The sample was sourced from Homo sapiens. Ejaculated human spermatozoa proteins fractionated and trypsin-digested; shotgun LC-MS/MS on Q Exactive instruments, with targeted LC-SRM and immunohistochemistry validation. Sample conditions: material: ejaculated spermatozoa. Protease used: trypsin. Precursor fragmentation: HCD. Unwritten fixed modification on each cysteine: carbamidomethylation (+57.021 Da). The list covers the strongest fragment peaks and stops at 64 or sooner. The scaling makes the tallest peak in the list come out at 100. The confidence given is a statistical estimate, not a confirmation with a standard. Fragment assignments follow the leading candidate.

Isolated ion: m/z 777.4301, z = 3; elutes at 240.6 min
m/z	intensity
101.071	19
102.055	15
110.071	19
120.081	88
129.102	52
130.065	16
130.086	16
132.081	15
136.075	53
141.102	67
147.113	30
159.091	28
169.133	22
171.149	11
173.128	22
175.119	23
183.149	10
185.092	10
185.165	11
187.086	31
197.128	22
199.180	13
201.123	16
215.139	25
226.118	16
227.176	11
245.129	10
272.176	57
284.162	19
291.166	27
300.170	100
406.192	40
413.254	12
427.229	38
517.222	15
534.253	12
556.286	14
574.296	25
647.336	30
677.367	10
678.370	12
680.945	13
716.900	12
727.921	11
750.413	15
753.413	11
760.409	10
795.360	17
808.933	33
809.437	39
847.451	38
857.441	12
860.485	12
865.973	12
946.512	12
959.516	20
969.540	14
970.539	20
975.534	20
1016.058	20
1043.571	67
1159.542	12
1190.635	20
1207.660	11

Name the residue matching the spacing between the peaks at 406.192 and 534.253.
The residue mass of glutamine (Q) is 128.059, which matches the gap of 128.061.

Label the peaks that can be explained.
147.11 y1, 291.17 y3, 406.19 y4, 534.25 y5, 647.34 y6, 847.45 y8, 946.51 y9, 1043.57 y10, 1190.64 y11, 808.93 y15^2, 959.52 y18^2, 1016.06 y19^2, 300.17 b2, 413.25 b3, 129.10 y1-H2O, 130.09 y1-NH3, 517.22 y5-NH3, 272.18 a2, 169.13 internal PV-CO, 173.13 internal SL-CO, 185.09 internal PS, 197.13 internal PV, 199.18 internal IL-CO, 201.12 internal SL, 215.14 internal LT, 227.18 internal IL, 245.13 internal FP, 284.16 internal PVS, 427.23 internal PSNK, 574.30 internal PSNKF, 101.07 Imm-Q, 120.08 Imm-F, 159.09 Imm-W, 809.44 y15^2 iso1

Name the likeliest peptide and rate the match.
LWLTSLPSNKFPVSILQN[Deamidated]GSK - firm